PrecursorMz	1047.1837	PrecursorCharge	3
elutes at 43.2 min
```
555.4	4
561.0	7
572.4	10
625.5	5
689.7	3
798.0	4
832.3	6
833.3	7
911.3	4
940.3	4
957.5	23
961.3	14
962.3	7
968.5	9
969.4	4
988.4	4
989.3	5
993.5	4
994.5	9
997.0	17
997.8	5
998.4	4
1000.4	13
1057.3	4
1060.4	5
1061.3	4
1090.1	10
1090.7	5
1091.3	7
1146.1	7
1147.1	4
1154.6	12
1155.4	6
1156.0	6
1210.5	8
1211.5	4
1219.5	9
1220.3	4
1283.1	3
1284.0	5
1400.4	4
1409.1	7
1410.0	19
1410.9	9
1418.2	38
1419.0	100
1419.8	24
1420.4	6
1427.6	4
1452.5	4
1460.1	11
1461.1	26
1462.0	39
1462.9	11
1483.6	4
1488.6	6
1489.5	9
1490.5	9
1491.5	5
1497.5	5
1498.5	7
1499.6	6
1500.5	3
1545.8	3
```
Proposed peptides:
  (+42.01)-VEK(+304.21)EEVSGGGGGISEEEAAQYDRQIR (prob. 0.99)
Modifications: acetylation on the N-terminus and an iTRAQ 8-plex tag on K3
Chemical formula: C124[13C]7H211N38[15N]O50
Share of listed intensity explained: 26%
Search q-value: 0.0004
Order not shown by the fragments: V6-S7, G9-I13, S14-E17, A18-D22, R23-R26
Identified fragments:
555.4	y4-NH3
561.0	y9++
572.4	y4
798.0	y13++
957.5	y24+++
968.5	y18++
997.0	y19++
1000.4	y25+++
1090.1	y21++
1154.6	y22++
1210.5	y23-H2O++ or y23-NH3++
1219.5	y23++
1418.2	b24-H2O++ or b24-NH3++
1545.8	b13

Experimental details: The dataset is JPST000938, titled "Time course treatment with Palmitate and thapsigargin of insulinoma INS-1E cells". Sample organism: Rattus rattus. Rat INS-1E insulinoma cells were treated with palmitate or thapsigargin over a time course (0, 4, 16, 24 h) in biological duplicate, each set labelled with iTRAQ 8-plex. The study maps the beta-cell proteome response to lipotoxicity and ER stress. Enzymatic digestion was performed using trypsin. Acquisition: CID on LTQ Orbitrap Velos. Fragment m/z values are accurate only to about 0.5.